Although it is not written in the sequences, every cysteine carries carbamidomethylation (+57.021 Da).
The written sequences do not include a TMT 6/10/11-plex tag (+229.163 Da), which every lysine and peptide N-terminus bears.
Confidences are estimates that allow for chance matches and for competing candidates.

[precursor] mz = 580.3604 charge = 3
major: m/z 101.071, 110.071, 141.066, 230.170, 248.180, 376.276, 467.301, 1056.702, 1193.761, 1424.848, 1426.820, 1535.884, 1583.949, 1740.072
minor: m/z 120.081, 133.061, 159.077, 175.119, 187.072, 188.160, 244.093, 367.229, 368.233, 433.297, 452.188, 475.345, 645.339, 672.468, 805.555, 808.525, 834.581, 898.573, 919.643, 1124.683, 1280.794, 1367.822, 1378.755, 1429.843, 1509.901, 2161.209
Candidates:
- GAASELFTKK (0.55)
Fragment annotation: 376.276 is y1, 834.581 is y3, 645.339 is b5, 120.081 is imm. F, 230.170 is intact tag

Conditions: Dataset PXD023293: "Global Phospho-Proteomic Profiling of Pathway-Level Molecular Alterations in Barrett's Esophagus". The specimen is from Homo sapiens. Conditions of this sample: material: esophageal biopsy; multiplexed: Barrett's esophagus, paired adjacent normal and non-Barrett's control biopsies. Proteins were cut into peptides with trypsin. The spectra were recorded on Q Exactive HF-X. Fragment m/z values are singly charged equivalents where a charge could be assigned, and as recorded otherwise.